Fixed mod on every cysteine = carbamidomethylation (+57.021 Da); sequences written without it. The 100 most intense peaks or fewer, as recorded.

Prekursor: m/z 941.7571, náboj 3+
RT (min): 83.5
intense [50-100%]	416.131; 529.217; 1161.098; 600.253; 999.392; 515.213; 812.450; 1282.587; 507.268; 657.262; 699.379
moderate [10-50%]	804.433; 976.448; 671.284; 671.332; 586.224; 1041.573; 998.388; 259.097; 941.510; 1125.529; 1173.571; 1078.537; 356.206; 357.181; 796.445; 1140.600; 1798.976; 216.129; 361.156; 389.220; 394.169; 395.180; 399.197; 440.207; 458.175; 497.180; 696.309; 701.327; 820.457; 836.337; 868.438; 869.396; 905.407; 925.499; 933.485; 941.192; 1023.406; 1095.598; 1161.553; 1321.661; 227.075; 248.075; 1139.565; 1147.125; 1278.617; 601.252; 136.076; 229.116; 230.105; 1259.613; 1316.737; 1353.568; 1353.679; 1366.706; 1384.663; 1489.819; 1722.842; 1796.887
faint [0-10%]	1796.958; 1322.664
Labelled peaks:
a2 259.097
b3 416.131
b4 529.217
b5 600.253
b5 isotope 601.252
b6 671.284
y7 701.327
y9 905.407
y10 976.448
Proposed sequence: [Acetyl]-DEEIAALVVDNGSGM[Oxidation]CKAGFAGDDAPR - 0.90
Modified residues: acetylation on the N-terminus and oxidation on M15
Molecular formula: C116H183N33O45S2
Calculated monoisotopic mass: 2822.2487 Da
Share of listed intensity explained: 20%
Bond coverage: 7 of 26
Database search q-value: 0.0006
Taxon: Cyprinus carpio

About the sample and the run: Sample origin: Cyprinus carpio. The digesting enzyme was trypsin. Instrument | TripleTOF 5600.